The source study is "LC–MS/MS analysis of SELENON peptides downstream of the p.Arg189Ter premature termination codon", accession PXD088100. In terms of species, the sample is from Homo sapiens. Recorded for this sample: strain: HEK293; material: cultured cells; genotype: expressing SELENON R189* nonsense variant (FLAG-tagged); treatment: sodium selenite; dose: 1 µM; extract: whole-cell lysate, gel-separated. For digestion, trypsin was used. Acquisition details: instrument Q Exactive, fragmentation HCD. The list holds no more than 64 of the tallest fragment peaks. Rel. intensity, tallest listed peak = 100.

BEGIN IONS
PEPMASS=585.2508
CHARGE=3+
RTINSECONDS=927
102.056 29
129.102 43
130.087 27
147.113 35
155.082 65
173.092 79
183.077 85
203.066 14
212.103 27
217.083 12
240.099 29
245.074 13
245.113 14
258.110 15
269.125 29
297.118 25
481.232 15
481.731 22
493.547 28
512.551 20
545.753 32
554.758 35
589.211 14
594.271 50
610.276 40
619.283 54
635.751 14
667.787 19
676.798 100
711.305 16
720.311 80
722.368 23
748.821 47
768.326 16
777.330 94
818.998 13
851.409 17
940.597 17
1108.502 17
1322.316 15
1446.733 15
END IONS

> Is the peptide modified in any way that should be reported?
None.

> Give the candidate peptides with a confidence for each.
EAGGSDEEQEKGSSSEK, secure

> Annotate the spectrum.
- a1, 102.056
- y1-H2O, 129.102
- y1-NH3, 130.087
- y1, 147.113
- a2, 173.092
- b2-H2O, 183.077
- internal SD, 203.066
- internal SE, 217.083
- b3-H2O, 240.099
- b3, 258.110
- y5++, 269.125
- b4-H2O, 297.118
- y9-H2O++, 481.232
- y9-NH3++, 481.731
- y10-H2O++, 545.753
- y10++, 554.758
- y6, 594.271
- y11-H2O++, 610.276
- y11++, 619.283
- y12-H2O++, 667.787
- y12++, 676.798
- y13-H2O++, 711.305
- y13++, 720.311
- y7, 722.368
- y14++, 748.821
- y15-H2O++, 768.326
- y15++, 777.330
- y8, 851.409
- y10, 1108.502

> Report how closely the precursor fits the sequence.
Calculated m/z: 585.2501; error: +1.1 ppm.